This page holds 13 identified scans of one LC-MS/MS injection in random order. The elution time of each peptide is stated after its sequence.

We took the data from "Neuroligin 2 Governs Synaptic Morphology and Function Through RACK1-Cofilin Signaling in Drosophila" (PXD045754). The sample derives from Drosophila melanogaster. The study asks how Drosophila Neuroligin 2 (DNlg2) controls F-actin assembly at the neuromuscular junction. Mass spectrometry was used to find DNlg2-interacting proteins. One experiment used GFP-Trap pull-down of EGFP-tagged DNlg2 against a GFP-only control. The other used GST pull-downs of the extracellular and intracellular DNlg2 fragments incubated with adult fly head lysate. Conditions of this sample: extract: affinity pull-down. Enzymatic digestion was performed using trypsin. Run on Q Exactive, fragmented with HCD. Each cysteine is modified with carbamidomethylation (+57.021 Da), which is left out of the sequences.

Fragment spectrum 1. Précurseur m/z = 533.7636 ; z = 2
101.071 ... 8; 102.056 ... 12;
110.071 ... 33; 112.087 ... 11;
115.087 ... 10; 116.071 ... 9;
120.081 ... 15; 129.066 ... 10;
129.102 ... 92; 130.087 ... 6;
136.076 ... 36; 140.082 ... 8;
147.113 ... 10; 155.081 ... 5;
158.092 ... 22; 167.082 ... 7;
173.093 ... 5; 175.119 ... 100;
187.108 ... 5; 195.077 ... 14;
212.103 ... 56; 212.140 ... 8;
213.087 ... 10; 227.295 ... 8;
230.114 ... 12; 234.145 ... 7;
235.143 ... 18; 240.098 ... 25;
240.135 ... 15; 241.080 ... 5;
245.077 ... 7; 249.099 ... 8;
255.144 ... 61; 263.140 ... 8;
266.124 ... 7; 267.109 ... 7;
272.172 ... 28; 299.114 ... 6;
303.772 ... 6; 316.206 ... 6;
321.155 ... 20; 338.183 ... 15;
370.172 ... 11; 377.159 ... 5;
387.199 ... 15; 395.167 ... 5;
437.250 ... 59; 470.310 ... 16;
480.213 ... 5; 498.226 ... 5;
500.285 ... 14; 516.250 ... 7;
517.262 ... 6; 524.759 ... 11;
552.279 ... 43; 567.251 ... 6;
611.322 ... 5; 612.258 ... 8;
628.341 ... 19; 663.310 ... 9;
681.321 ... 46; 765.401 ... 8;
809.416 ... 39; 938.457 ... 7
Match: QEKEDVYR (very strong)
Peaks accounted for: 101.071 -> a1; 102.056 -> immonium E; 112.087 -> immonium R-NH3; 136.076 -> immonium Y; 158.092 -> y1-NH3; 175.119 -> y1; 230.114 -> a2; 235.143 -> int VY-CO; 240.098 -> b2-H2O; 241.080 -> b2-NH3; 245.077 -> int ED; 263.140 -> int VY; 321.155 -> y2-NH3; 338.183 -> y2; 437.250 -> y3; 524.759 -> precursor-H2O++; 552.279 -> y4; 612.258 -> b5-H2O; 663.310 -> y5-H2O; 681.321 -> y5; 809.416 -> y6; 938.457 -> y7
Recorded at 13.2 min

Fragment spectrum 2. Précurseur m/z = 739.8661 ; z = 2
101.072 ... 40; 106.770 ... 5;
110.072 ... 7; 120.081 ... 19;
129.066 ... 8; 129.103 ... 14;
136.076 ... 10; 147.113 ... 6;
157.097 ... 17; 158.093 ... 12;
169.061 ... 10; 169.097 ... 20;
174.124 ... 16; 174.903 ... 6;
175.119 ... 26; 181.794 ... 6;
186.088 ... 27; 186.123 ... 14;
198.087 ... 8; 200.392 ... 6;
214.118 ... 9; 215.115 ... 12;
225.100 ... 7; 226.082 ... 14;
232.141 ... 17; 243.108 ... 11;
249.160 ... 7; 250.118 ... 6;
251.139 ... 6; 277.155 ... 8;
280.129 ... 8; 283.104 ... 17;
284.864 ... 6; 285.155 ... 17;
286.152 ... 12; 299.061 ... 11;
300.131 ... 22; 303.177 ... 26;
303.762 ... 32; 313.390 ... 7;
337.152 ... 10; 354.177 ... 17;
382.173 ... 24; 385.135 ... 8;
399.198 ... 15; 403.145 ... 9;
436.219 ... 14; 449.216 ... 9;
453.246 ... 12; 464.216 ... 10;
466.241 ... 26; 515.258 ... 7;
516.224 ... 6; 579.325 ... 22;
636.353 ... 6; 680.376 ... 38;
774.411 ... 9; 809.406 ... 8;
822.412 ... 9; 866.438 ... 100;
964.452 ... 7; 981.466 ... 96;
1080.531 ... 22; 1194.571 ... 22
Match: VGQNVDGETLYAGR (very strong)
Peaks accounted for: 101.072 -> immonium Q; 129.066 -> int AG; 129.103 -> a2; 136.076 -> immonium Y; 157.097 -> b2; 158.093 -> y1-NH3; 175.119 -> y1; 186.088 -> int GQ; 186.123 -> int NV-CO; 214.118 -> int NV; 215.115 -> y2-NH3; 232.141 -> y2; 243.108 -> int QN; 249.160 -> int LY-CO; 277.155 -> int LY; 285.155 -> b3; 286.152 -> y3-NH3; 300.131 -> int GQN; 303.177 -> y3; 382.173 -> b4-NH3; 399.198 -> b4; 403.145 -> int DGET; 449.216 -> y4-NH3; 466.241 -> y4; 579.325 -> y5; 680.376 -> y6; 809.406 -> y7; 866.438 -> y8; 981.466 -> y9; 1080.531 -> y10; 1194.571 -> y11
Recorded at 34.6 min

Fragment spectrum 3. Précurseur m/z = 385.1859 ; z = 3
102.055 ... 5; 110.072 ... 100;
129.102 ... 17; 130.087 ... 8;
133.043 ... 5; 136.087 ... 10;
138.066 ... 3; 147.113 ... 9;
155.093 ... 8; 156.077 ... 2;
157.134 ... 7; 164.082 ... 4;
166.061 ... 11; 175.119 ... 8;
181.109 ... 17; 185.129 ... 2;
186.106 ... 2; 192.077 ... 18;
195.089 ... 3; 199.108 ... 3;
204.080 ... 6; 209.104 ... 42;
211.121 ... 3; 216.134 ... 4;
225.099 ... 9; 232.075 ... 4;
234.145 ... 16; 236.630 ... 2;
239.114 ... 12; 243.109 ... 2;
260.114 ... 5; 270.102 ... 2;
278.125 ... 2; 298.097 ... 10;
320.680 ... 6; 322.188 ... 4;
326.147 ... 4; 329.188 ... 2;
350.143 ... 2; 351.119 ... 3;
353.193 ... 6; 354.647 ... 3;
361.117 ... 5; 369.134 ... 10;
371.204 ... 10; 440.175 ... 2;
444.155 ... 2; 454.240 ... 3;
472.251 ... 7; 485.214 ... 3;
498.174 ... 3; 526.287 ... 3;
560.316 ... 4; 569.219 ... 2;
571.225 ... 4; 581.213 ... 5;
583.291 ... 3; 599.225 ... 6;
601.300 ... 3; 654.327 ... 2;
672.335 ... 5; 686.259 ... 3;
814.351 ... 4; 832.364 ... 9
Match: IAHCAETHSK (very strong)
Peaks accounted for: 102.055 -> immonium E; 110.072 -> immonium H; 129.102 -> y1-H2O; 130.087 -> y1-NH3; 133.043 -> immonium C(cam); 147.113 -> y1; 157.134 -> a2; 181.109 -> int AH-CO; 185.129 -> b2; 186.106 -> y3++; 204.080 -> int CA-CO; 209.104 -> int AH; 211.121 -> int TH-CO; 216.134 -> y2-H2O; 225.099 -> int HS; 232.075 -> int CA; 234.145 -> y2; 236.630 -> y4++; 239.114 -> int TH; 270.102 -> int HC-CO; 278.125 -> y7+++; 298.097 -> int HC; 322.188 -> b3; 326.147 -> int THS; 353.193 -> y3-H2O; 361.117 -> int CAE; 369.134 -> int AHC; 371.204 -> y3; 440.175 -> int AHCA; 454.240 -> y4-H2O; 472.251 -> y4; 485.214 -> y8++; 498.174 -> int HCAE; 601.300 -> y5; 654.327 -> y6-H2O; 672.335 -> y6; 814.351 -> y7-H2O; 832.364 -> y7
Recorded at 9.0 min

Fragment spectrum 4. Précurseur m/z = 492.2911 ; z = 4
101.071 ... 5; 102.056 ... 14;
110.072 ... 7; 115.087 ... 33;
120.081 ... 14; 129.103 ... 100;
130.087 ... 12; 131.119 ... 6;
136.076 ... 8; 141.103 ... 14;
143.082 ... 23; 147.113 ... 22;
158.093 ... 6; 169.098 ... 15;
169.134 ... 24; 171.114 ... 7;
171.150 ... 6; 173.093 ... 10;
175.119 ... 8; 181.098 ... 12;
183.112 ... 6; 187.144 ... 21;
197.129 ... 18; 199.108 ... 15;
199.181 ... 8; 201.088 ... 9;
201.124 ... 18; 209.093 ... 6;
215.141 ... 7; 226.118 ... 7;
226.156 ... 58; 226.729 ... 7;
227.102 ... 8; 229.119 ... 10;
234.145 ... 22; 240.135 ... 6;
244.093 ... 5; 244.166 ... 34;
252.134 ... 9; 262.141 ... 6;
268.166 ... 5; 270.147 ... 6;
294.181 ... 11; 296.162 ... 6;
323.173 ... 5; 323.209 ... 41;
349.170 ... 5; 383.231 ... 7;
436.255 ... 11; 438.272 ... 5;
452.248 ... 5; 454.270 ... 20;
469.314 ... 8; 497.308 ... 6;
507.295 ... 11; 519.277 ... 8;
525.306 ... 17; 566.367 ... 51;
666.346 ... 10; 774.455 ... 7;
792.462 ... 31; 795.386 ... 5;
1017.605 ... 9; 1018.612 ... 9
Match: APTIAAPVVEPKPEPPKPK (very strong)
Peaks accounted for: 102.056 -> immonium E; 129.103 -> y1-H2O; 130.087 -> y1-NH3; 141.103 -> a2; 147.113 -> y1; 169.098 -> b2; 226.156 -> y2-H2O; 240.135 -> int AAP; 244.166 -> y2; 252.134 -> b3-H2O; 268.166 -> int APV; 270.147 -> b3; 323.209 -> int PKP; 383.231 -> b4; 436.255 -> b5-H2O; 454.270 -> b5; 469.314 -> y4; 497.308 -> a6; 507.295 -> b6-H2O; 525.306 -> b6; 566.367 -> y5; 774.455 -> y7-H2O; 792.462 -> y7; 1017.605 -> y9; 1018.612 -> y9 M+1
Recorded at 36.9 min

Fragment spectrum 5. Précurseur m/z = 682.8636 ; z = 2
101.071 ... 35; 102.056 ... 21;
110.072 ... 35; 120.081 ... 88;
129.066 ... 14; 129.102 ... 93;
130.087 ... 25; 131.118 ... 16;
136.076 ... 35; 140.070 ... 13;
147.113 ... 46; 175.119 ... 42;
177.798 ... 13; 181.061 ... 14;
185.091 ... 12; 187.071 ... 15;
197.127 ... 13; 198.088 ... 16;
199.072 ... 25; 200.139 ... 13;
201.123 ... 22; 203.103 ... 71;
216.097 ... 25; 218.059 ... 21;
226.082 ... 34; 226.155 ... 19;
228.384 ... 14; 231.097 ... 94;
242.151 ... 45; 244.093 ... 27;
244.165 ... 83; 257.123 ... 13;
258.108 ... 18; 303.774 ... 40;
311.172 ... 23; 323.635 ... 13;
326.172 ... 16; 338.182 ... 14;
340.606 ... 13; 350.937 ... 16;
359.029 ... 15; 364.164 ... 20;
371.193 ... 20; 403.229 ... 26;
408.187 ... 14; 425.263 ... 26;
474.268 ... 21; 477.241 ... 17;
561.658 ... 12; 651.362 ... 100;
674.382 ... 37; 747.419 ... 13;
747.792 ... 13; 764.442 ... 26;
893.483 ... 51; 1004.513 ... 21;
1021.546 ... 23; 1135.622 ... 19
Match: TELQEIPEHLR (very strong)
Peaks accounted for: 101.071 -> immonium Q; 102.056 -> immonium E; 110.072 -> immonium H; 175.119 -> y1; 203.103 -> a2; 231.097 -> b2; 326.172 -> b3-H2O; 364.164 -> int PEH; 371.193 -> int ELQ; 425.263 -> y3; 651.362 -> y5; 747.419 -> y6-NH3; 764.442 -> y6; 893.483 -> y7; 1004.513 -> y8-NH3; 1021.546 -> y8
Recorded at 43.1 min

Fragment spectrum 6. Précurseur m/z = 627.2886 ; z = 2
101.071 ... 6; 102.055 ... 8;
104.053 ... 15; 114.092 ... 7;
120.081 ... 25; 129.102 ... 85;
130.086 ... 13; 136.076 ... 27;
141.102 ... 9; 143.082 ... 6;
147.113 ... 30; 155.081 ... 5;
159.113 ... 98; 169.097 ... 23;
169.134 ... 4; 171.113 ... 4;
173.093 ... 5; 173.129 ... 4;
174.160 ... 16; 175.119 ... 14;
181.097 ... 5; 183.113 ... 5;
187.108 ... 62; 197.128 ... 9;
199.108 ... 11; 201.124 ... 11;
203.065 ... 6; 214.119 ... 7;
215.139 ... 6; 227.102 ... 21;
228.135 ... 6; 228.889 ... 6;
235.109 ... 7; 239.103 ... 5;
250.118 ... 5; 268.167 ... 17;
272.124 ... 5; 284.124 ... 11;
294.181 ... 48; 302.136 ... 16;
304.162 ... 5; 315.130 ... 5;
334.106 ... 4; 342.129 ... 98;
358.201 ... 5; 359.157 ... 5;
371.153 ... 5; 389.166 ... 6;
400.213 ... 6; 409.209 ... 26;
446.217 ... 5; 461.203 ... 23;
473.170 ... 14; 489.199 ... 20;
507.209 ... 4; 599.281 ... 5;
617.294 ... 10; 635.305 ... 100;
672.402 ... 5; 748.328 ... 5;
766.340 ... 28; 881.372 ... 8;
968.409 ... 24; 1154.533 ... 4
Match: VSVSDMPEDFK (very strong)
Peaks accounted for: 102.055 -> immonium E; 104.053 -> immonium M; 120.081 -> immonium F; 129.102 -> y1-H2O; 130.086 -> y1-NH3; 147.113 -> y1; 159.113 -> a2; 169.097 -> b2-H2O; 187.108 -> b2; 199.108 -> int PE-CO; 203.065 -> int SD; 227.102 -> int PE; 268.167 -> b3-H2O; 284.124 -> int VSD-H2O; 294.181 -> y2; 302.136 -> int VSD; 334.106 -> int SDM; 342.129 -> int PED; 389.166 -> int SVSD; 409.209 -> y3; 473.170 -> int DMPE; 489.199 -> int PEDF; 617.294 -> y5-H2O; 635.305 -> y5; 748.328 -> y6-H2O; 766.340 -> y6; 881.372 -> y7; 968.409 -> y8
Recorded at 44.0 min

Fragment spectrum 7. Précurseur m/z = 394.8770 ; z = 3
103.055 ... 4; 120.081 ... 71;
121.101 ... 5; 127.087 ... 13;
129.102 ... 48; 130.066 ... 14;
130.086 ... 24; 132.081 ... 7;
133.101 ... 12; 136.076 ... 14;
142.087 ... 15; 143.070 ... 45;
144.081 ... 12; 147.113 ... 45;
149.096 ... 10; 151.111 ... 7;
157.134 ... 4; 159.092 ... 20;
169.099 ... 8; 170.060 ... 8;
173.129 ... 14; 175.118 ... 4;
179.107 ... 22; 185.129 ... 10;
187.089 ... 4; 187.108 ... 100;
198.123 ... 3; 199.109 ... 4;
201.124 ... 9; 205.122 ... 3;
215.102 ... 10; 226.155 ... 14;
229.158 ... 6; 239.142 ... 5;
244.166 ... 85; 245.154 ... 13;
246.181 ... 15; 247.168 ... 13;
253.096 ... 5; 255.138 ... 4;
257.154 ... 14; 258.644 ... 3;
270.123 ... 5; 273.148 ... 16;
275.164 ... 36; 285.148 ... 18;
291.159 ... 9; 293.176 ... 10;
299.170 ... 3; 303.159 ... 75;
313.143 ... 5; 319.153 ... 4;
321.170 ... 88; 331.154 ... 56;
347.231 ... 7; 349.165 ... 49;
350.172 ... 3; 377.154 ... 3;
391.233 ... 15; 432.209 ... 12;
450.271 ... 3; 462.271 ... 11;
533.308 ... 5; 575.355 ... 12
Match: KSTDFAWTVK (very strong)
Peaks accounted for: 120.081 -> immonium F; 129.102 -> y1-H2O; 130.086 -> y1-NH3; 147.113 -> y1; 198.123 -> b2-H2O; 199.109 -> b2-NH3; 229.158 -> y2-NH3; 246.181 -> y2; 258.644 -> y4-NH3++; 299.170 -> b3-H2O; 347.231 -> y3; 432.209 -> b4; 533.308 -> y4
Recorded at 46.3 min

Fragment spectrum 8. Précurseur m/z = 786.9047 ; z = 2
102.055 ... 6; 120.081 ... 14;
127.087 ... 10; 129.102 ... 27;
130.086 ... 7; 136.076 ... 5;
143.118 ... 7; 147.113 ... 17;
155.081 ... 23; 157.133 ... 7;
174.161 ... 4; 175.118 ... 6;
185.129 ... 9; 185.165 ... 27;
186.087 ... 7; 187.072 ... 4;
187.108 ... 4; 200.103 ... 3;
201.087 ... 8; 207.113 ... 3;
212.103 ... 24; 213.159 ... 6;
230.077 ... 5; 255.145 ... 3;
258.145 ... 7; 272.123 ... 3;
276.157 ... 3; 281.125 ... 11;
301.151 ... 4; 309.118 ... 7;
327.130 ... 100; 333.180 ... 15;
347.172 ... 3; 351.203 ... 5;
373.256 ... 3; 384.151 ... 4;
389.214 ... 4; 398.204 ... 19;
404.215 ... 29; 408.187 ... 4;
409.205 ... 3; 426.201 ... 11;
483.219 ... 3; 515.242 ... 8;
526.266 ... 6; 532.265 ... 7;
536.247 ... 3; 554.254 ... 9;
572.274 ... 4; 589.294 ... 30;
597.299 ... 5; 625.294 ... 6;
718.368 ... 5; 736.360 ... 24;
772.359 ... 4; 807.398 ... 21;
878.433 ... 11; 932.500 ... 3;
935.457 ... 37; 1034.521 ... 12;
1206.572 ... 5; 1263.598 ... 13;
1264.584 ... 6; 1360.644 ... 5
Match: IVPGGDVGAAFGQAGEK (very strong)
Peaks accounted for: 102.055 -> immonium E; 120.081 -> immonium F; 127.087 -> int PG-CO; 129.102 -> y1-H2O; 130.086 -> y1-NH3; 147.113 -> y1; 155.081 -> int PG; 185.165 -> a2; 186.087 -> int GQ; 187.072 -> int GE; 200.103 -> int QA; 212.103 -> int PGG; 213.159 -> b2; 230.077 -> int GGD; 258.145 -> y2-H2O; 272.123 -> int GDV; 276.157 -> y2; 327.130 -> int PGGD; 333.180 -> y3; 347.172 -> int GAAF; 404.215 -> y4; 483.219 -> int PGGDVG; 515.242 -> y5-NH3; 532.265 -> y5; 572.274 -> y6-NH3; 589.294 -> y6; 736.360 -> y7; 807.398 -> y8; 878.433 -> y9; 935.457 -> y10; 1034.521 -> y11; 1206.572 -> y13; 1263.598 -> y14; 1360.644 -> y15
Recorded at 43.7 min

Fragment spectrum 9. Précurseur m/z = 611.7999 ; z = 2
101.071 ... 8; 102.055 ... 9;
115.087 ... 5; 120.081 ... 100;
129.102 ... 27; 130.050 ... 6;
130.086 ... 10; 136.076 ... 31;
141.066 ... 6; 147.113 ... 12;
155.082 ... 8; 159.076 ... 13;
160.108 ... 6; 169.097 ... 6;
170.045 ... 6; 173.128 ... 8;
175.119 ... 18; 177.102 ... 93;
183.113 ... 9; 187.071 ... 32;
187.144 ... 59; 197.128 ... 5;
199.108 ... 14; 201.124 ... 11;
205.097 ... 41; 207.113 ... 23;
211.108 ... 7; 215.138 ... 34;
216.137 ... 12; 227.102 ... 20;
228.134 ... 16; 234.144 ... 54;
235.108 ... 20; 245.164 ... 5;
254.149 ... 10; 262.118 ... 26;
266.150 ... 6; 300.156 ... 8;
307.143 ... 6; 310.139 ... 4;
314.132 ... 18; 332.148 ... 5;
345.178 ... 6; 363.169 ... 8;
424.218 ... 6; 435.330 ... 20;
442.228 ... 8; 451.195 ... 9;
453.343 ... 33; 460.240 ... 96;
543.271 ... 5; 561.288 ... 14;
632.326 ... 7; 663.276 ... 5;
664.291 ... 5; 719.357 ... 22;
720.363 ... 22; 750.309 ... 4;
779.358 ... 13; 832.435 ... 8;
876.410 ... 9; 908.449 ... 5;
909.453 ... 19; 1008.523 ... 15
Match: GFGELSATPESK (very strong)
Peaks accounted for: 102.055 -> immonium E; 120.081 -> immonium F; 129.102 -> y1-H2O; 130.086 -> y1-NH3; 141.066 -> int SA-H2O; 147.113 -> y1; 159.076 -> int SA; 173.128 -> int LS-CO; 177.102 -> a2; 183.113 -> int LS-H2O; 187.071 -> int GE; 199.108 -> int TP; 201.124 -> int LS; 205.097 -> b2; 227.102 -> int PE; 234.144 -> y2; 262.118 -> b3; 300.156 -> int GEL; 314.132 -> int PES; 345.178 -> y3-H2O; 442.228 -> y4-H2O; 460.240 -> y4; 561.288 -> y5; 632.326 -> y6; 719.357 -> y7; 832.435 -> y8
Recorded at 38.2 min

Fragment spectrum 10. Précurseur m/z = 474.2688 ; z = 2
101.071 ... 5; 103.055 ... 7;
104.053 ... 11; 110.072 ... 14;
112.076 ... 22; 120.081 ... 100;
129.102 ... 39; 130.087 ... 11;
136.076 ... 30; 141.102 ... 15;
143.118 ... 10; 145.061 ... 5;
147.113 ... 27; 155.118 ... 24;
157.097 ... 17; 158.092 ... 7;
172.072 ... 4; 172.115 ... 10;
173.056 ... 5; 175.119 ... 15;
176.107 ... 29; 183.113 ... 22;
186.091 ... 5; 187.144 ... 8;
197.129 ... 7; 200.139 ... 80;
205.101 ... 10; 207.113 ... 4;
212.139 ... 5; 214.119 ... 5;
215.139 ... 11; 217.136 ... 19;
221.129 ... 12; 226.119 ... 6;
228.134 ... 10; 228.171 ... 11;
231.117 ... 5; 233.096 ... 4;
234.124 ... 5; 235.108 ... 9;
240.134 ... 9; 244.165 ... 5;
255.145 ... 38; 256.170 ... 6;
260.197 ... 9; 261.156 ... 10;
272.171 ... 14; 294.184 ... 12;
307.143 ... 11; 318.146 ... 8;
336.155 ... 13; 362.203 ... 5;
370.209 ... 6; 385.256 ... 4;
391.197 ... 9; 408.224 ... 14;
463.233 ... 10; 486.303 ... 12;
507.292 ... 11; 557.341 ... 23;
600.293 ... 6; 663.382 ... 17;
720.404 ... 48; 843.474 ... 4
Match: NIYATLPR (very strong)
Peaks accounted for: 136.076 -> immonium Y; 158.092 -> y1-NH3; 175.119 -> y1; 200.139 -> a2; 228.134 -> b2; 255.145 -> y2-NH3; 272.171 -> y2; 318.146 -> int YAT-H2O; 336.155 -> int YAT; 385.256 -> y3; 391.197 -> b3; 486.303 -> y4; 557.341 -> y5; 720.404 -> y6
Recorded at 42.3 min

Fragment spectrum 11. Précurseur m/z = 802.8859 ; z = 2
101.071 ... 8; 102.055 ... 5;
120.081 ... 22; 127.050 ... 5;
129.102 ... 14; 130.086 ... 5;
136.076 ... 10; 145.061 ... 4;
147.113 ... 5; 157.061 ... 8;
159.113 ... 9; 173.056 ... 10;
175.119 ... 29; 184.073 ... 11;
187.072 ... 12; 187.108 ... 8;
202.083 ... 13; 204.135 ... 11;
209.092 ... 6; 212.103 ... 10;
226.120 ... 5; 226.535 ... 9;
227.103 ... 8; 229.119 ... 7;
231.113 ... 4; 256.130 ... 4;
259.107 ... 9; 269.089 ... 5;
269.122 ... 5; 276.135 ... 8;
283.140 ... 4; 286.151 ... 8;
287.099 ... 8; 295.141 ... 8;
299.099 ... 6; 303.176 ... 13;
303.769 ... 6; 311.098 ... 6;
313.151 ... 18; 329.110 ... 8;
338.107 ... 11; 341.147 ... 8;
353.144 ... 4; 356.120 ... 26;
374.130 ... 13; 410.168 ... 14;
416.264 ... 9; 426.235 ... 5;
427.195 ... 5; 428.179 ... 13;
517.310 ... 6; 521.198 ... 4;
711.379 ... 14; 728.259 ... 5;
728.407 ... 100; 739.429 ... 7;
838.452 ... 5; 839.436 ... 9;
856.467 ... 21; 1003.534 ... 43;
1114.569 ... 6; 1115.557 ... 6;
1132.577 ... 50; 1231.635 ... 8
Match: GDNSVEFQPNTIQR (very strong)
Peaks accounted for: 101.071 -> immonium Q; 102.055 -> immonium E; 120.081 -> immonium F; 145.061 -> a2; 159.113 -> int SV-CO; 173.056 -> b2; 175.119 -> y1; 184.073 -> int NS-H2O; 187.108 -> int SV; 202.083 -> int NS; 212.103 -> int PN; 226.120 -> int QP; 229.119 -> int VE; 259.107 -> a3; 269.089 -> b3-H2O; 276.135 -> int FQ; 286.151 -> y2-NH3; 287.099 -> b3; 295.141 -> int PNT-H2O; 303.176 -> y2; 313.151 -> int PNT; 356.120 -> b4-H2O; 374.130 -> b4; 416.264 -> y3; 426.235 -> int PNTI; 517.310 -> y4; 711.379 -> y6-NH3; 728.407 -> y6; 838.452 -> y7-H2O; 839.436 -> y7-NH3; 856.467 -> y7; 1003.534 -> y8; 1114.569 -> y9-H2O; 1115.557 -> y9-NH3; 1132.577 -> y9; 1231.635 -> y10
Recorded at 36.7 min

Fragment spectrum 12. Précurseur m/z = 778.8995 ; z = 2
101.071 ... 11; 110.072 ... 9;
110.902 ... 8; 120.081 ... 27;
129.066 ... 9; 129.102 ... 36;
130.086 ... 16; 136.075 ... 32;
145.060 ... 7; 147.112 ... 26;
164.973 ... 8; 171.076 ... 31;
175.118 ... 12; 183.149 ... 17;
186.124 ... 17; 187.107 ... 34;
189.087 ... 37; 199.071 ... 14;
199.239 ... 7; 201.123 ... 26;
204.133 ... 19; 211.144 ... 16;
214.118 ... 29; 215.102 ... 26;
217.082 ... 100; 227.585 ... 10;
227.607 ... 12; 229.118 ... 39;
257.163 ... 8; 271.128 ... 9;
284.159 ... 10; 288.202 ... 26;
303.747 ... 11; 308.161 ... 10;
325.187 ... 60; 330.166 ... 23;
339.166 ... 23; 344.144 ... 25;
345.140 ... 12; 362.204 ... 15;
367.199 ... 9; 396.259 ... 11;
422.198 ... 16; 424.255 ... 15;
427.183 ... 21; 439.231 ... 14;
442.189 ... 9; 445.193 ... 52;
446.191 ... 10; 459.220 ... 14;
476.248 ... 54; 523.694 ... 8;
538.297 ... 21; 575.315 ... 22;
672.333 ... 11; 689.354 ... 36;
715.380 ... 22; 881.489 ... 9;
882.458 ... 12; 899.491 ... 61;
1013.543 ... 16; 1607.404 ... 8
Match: TDLDVNPINVNSQK (very strong)
Peaks accounted for: 101.071 -> immonium Q; 129.102 -> y1-H2O; 130.086 -> y1-NH3; 147.112 -> y1; 183.149 -> int PI-CO; 186.124 -> int VN-CO; 187.107 -> int DV-CO; 189.087 -> a2; 199.071 -> b2-H2O; 201.123 -> int DL-CO; 211.144 -> int PI; 214.118 -> int VN; 215.102 -> int DV; 217.082 -> b2; 229.118 -> int DL; 325.187 -> int NPI; 330.166 -> b3; 344.144 -> int DLD; 362.204 -> y3; 424.255 -> int VNPI; 427.183 -> b4-H2O; 439.231 -> int NPIN; 445.193 -> b4; 459.220 -> y4-NH3; 476.248 -> y4; 538.297 -> int PINVN; 575.315 -> y5; 672.333 -> y6-NH3; 689.354 -> y6; 881.489 -> y8-H2O; 882.458 -> y8-NH3; 899.491 -> y8; 1013.543 -> y9
Recorded at 41.4 min

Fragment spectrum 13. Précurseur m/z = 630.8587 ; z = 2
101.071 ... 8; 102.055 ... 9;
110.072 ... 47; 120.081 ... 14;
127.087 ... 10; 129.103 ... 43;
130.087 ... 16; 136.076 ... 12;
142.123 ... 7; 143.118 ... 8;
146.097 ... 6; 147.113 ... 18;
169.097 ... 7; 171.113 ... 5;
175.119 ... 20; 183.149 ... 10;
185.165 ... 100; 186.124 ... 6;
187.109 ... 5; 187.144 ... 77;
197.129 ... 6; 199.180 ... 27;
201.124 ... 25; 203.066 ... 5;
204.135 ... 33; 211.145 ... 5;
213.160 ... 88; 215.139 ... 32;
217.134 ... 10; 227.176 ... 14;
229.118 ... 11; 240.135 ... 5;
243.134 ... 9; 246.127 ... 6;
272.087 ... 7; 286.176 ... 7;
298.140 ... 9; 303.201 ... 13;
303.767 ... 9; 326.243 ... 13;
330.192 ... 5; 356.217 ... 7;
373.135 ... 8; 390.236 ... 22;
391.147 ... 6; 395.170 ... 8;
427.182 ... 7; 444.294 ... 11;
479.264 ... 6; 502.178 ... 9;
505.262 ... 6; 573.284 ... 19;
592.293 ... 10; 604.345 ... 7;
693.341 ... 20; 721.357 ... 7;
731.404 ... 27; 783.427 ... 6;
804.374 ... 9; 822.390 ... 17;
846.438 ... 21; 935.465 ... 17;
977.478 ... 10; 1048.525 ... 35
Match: LVILETSDSVGK (very strong)
Peaks accounted for: 102.055 -> immonium E; 129.103 -> y1-H2O; 130.087 -> y1-NH3; 147.113 -> y1; 185.165 -> a2; 186.124 -> y2-H2O; 187.109 -> y2-NH3; 204.135 -> y2; 213.160 -> b2; 286.176 -> y3-NH3; 303.201 -> y3; 326.243 -> b3; 356.217 -> int ILE; 390.236 -> y4; 391.147 -> int TSDS; 505.262 -> y5; 592.293 -> y6; 693.341 -> y7; 804.374 -> y8-H2O; 822.390 -> y8; 935.465 -> y9
Recorded at 46.2 min